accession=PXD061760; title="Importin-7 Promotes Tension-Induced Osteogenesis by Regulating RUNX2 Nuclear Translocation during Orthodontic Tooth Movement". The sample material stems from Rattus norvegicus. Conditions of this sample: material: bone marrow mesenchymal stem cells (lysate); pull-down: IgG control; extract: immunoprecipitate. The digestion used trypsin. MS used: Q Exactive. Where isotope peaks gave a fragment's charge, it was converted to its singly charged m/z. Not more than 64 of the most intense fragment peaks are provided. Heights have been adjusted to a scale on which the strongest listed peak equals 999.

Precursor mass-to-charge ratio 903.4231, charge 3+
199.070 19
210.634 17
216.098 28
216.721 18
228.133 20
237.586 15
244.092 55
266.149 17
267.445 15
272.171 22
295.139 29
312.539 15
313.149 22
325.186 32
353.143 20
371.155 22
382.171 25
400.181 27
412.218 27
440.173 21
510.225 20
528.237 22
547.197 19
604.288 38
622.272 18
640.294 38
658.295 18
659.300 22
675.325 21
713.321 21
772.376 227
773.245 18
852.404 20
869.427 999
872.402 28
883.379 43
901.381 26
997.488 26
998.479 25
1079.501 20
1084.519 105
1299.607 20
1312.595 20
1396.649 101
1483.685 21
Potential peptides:
  DQPDGTSLSPVQSPSQSQPPAAC(+57.02)TPR	90%
Molecular formula: C111H178N34O43S | Calculated mass: 2707.2508 Da | Share of listed intensity explained: 83% | Bond coverage: 12 of 25 | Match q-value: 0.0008 | Protein match: Myosin phosphatase Rho-interacting protein (Mprip, Q9ERE6) | Residues: 218-243 | Protein's organism: Rattus norvegicus | Observed mass: 2707.247 Da | Residues the ladder does not order: D1-Q2, P3-S9, P10-Q12, S15-Q16, A22-T24, P25-R26
Annotated peaks:
216.098	a2
228.133	internal VQ
244.092	b2
266.149	internal PPA
272.171	y2
313.149	a3
325.186	internal PVQ
371.155	internal PDGT
400.181	internal QSPS
412.218	internal SPVQ
528.237	internal PSQSQ
604.288	y5
658.295	y6-NH3
675.325	y6
772.376	y7
852.404	y8-NH3
869.427	y8
883.379	b9-H2O
901.381	b9
997.488	y9
1079.501	b11-H2O
1084.519	y10
1299.607	y12
1312.595	b13
1396.649	y13
1483.685	y14